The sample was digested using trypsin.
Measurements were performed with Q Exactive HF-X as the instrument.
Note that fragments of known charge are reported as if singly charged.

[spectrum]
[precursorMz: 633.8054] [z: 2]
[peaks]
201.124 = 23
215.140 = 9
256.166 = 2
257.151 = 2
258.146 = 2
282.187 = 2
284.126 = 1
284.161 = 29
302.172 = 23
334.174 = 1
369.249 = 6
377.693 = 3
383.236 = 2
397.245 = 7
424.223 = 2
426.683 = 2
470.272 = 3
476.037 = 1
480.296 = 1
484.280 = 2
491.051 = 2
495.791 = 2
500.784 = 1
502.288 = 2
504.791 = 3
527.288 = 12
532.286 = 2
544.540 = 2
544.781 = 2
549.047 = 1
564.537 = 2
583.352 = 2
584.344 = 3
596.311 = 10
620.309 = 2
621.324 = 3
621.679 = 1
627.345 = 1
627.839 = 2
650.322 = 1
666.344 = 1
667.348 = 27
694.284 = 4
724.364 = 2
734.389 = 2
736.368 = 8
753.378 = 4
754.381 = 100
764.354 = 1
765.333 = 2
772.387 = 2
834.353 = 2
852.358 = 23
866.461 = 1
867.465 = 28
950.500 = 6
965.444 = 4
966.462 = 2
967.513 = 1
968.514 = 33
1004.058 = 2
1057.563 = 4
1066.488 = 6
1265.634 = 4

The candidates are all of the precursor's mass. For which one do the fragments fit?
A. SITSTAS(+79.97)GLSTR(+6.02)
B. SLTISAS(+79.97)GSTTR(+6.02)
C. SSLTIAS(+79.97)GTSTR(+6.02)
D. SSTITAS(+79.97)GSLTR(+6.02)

Answer: B, SLTISAS(+79.97)GSTTR(+6.02). Matched b and y ions: 5 for A, 13 for B, 6 for C and 1 for D.

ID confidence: 0.99
Labelled peaks: b2 201.124; int(LT) 215.140; y2 282.187; b3-18 284.161; b3 302.172; y7-98(2+) 334.174; y8-98(2+) 377.693; y3 383.236; b4-18 397.245; y8(2+) 426.683; y4 470.272; b5-18 484.280; b5 502.288; y5 527.288; y6-98 596.311; y7-98 667.348; y6 694.284; y8-98 754.381; y7 765.333; y8-18 834.353; y8 852.358; y9-98 867.465; y9 965.444; y10-98 968.514; y10 1066.488